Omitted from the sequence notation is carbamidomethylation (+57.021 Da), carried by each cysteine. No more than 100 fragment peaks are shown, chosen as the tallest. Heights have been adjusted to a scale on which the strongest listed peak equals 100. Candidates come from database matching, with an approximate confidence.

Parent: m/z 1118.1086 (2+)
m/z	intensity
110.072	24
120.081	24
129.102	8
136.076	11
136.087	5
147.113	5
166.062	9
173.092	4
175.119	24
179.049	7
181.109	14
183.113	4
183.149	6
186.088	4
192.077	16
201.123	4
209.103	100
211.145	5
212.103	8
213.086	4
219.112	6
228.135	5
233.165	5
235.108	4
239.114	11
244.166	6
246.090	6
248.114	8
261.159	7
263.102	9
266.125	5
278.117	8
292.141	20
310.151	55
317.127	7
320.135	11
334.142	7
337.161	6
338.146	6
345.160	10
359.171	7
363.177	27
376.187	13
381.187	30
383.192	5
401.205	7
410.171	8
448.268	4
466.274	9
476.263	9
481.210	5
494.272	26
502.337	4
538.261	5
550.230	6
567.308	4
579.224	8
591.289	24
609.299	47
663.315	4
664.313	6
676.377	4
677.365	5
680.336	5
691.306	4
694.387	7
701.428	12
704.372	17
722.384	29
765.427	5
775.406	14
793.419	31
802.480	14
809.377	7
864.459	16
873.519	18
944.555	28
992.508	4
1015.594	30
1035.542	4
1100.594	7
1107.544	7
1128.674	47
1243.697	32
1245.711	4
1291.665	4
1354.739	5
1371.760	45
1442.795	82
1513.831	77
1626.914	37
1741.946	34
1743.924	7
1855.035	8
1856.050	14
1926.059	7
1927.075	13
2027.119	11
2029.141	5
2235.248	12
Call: AHTALDLAAQDLAAATAQTLLR
Match confidence: almost certain, 99%
Elemental formula: C96H163N29O32 | Error: +0.3 ppm | Matched intensity: 74% | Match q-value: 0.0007 | Observed mass: 2234.203 Da | Stretches of unproven order: A1-H2, A17-Q18, T19-L21
Ion assignments: b(2) (209.103), y(14) (1442.795), y(15) (1513.831), b(3) (310.151), y(11) (1128.674), b(6) (609.299), y(13) (1371.760), y(16) (1626.914), y(17) (1741.946), y(12) (1243.697), b(8) (793.419), y(10) (1015.594), b(4) (381.187), b(7) (722.384), y(9) (944.555), b(4)-18 (363.177), b(5) (494.272), imm H (110.072), y(1) (175.119), b(6)-18 (591.289), b(3)-18 (292.141), y(8) (873.519), b(7)-18 (704.372), b(9) (864.459), y(7) (802.480), b(8)-18 (775.406), y(18) iso1 (1856.050), a(2) (181.109), y(19) iso1 (1927.075), y(6) (701.428), y(20) (2027.119), int(HT) (239.114), b(5)-18 (476.263), a(5) (466.274), y(18) (1855.035), int(TALD) (401.205), a(7) (694.387), b(11) (1107.544), y(19) (1926.059), a(8) (765.427), y(13)-17 (1354.739), int(TA) (173.092), y(4) (502.337), b(10) (992.508), b(13) (1291.665)

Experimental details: Species listed for the study: Spodoptera frugiperda and Trichoplusia ni. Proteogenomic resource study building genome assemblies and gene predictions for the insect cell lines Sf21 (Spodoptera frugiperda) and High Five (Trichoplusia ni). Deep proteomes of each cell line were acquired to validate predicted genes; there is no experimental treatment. The sample: strain: Sf21; material: cells; extract: tryptic peptides, high pH reversed-phase prefractionated; method: MaxQuant Andromeda peak list, HCD FTMS. For digestion, trypsin was used. Fragment peaks have been charge-reduced to 1+ wherever their charge could be determined.